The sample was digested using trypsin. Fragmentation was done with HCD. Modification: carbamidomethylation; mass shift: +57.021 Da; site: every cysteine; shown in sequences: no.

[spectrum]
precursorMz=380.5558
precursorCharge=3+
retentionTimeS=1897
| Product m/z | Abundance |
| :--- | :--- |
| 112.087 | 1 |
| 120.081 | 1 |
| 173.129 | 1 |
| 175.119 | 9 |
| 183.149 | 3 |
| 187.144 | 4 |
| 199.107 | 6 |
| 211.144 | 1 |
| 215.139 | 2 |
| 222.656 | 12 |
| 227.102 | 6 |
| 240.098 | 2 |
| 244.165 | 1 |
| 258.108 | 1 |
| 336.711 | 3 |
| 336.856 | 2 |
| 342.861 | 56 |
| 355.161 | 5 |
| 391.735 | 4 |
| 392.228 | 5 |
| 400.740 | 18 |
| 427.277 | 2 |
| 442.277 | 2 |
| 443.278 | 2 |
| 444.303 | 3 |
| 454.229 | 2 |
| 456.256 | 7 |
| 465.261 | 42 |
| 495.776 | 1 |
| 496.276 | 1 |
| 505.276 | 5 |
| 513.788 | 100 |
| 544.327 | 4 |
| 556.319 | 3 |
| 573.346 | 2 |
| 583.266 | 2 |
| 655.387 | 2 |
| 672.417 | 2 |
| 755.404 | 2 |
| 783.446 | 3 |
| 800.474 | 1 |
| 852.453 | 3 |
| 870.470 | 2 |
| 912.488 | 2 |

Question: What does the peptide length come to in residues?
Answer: 9 amino acid residues.

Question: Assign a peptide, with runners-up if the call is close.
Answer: LPEQVELRR
ID confidence: 0.99
Runners-up: none

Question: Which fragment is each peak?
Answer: 112.087 -> immonium R-NH3; 175.119 -> y1; 183.149 -> a2; 199.107 -> int. PE-CO; 211.144 -> b2; 222.656 -> y3(2+); 227.102 -> int. PE; 240.098 -> int. EQ-H2O; 258.108 -> int. EQ; 336.711 -> y5(2+); 342.861 -> y8(3+); 355.161 -> int. PEQ; 391.735 -> y6-H2O(2+); 392.228 -> y6-NH3(2+); 400.740 -> y6(2+); 427.277 -> y3-NH3; 444.303 -> y3; 454.229 -> int. PEQV; 456.256 -> y7-H2O(2+); 465.261 -> y7(2+); 505.276 -> y8-NH3(2+); 513.788 -> y8(2+); 556.319 -> y4-NH3; 573.346 -> y4; 655.387 -> y5-NH3; 672.417 -> y5; 783.446 -> y6-NH3; 800.474 -> y6; 912.488 -> y7-NH3